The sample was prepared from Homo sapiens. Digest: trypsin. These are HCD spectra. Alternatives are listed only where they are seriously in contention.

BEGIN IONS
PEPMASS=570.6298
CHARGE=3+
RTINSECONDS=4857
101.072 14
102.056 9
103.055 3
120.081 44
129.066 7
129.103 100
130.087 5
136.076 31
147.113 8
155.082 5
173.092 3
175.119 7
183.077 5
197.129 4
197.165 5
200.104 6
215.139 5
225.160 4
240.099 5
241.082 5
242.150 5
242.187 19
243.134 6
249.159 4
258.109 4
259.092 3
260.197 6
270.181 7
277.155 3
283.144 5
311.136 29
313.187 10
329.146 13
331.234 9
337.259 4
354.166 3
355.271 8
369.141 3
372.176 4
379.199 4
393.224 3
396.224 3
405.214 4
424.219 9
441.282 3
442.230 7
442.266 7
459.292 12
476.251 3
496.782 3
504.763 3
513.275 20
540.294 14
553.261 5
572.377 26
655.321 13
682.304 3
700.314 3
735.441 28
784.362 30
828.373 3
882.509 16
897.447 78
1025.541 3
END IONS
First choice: EAQLEEQFYLQALK (very likely, 95%)
PTMs: none; Chemical formula: C78H120N18O25; Monoisotopic mass: 1708.8672 Da; Precursor mass error: +0.2 ppm; Bond coverage: 10 of 13; Taxon: Homo sapiens; Precursor neutral mass: 1708.868 Da; Order not fixed by the main ion series: E1-Q3
Ion assignments: 147.113: y1+ | 260.197: y2+ | 331.234: y3+ | 459.292: y4+ | 572.377: y5+ | 735.441: y6+ | 882.509: y7+ | 329.146: b3+ | 442.230: b4+ | 700.314: b6+ | 828.373: b7+ | 129.103: y1-H2O+ | 130.087: y1-NH3+ | 242.187: y2-H2O+ | 441.282: y4-H2O+ | 442.266: y4-NH3+ | 183.077: b2-H2O+ | 311.136: b3-H2O+ | 424.219: b4-H2O+ | 553.261: b5-H2O+ | 682.304: b6-H2O+ | 102.056: a1+ | 173.092: a2+ | 313.187: int(AQL) | 354.166: int(LEE-H2O) | 372.176: int(LEE) | 405.214: int(YLQ) | 476.251: int(YLQA) | 101.072: Q immonium | 120.081: F immonium | 136.076: Y immonium